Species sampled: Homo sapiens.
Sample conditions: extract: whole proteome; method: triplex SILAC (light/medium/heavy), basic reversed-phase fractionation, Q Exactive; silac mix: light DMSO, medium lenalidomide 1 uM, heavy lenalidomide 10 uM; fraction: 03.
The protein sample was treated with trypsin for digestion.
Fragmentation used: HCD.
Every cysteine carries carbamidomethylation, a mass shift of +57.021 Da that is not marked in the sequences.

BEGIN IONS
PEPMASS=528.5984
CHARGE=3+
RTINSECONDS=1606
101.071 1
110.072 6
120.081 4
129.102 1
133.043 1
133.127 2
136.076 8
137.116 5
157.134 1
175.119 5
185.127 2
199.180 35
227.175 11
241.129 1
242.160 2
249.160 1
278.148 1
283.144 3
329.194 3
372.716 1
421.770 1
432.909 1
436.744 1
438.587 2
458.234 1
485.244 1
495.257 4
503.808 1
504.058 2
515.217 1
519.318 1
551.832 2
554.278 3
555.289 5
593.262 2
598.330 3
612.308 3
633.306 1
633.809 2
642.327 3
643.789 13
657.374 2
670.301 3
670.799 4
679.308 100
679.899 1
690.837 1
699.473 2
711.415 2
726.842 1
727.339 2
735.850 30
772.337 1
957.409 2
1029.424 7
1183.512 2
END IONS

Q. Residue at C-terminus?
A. Arginine, R.

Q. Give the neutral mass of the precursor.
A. In daltons, 1582.773, from (m/z − 1.00728) × 3.

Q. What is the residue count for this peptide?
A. Number of residues: 14.

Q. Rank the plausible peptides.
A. LLATRPCCGPGPER
Estimated probability: 99%

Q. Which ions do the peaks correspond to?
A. 133.043 immonium C(cam), 157.134 int(LA-CO), 175.119 y1, 185.127 int(LA), 199.180 a2, 227.175 b2, 278.148 y5++, 329.194 int(ATR), 458.234 y4, 515.217 y9++, 555.289 y5, 593.262 y10++, 612.308 y6, 643.789 y11++, 670.301 y12-H2O++, 670.799 y12-NH3++, 679.308 y12++, 726.842 y13-H2O++, 727.339 y13-NH3++, 735.850 y13++, 772.337 y7, 1029.424 y9

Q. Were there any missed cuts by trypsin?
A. Missed sites: 0.

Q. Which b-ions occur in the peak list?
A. b2.